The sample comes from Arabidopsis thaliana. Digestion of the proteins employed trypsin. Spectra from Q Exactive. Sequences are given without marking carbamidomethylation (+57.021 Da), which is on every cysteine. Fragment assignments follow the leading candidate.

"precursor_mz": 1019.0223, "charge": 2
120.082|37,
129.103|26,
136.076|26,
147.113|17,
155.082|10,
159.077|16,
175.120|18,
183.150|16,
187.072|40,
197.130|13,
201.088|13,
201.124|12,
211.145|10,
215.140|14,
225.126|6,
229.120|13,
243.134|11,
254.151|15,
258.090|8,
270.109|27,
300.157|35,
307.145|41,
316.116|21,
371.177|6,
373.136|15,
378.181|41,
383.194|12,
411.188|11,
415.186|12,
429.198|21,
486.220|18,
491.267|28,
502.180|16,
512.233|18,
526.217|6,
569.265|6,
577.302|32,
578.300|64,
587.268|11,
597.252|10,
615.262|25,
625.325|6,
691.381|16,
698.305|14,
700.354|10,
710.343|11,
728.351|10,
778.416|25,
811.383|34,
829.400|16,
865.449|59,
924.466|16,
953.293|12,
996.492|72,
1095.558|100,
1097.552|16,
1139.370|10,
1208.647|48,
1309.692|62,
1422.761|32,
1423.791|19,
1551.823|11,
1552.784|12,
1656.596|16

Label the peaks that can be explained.
1095.558,y10
996.492,y9
578.300,y5
1309.692,y12
865.449,y8
1208.647,y11
307.145,y2
378.181,y3
187.072,b2
300.157,b3
811.383,b8-H2O
1422.761,y13
491.267,y4
129.103,y1-H2O
615.262,b6
778.416,y7
316.116,int. DAE
429.198,int. EIDA
486.220,b5
147.113,y1
829.400,b8
691.381,y6
924.466,b9-H2O
159.077,a2
215.140,int. LT
229.120,int. ID
197.130,int. LT-H2O
201.088,int. AE
201.124,int. SI
415.186,b4
710.343,b7-H2O
243.134,int. EI
587.268,a6
1551.823,y14
728.351,b7
597.252,b6-H2O
700.354,a7
225.126,int. EI-H2O

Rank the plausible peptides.
GEIDAELTIVMSSISLACK - 0.99

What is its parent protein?
Fructose-1,6-bisphosphatase 1, chloroplastic (CFBP1, P25851), residues 94 to 112 (shared; other genes: 1).

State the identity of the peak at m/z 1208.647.
m/z 1208.647 is assigned as y11, that is, the last 11 residues (IVMSSISLACK), charge 1+.

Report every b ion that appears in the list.
b2, b3, b4, b5, b6, b7 and b8.

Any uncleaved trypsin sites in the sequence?
Zero.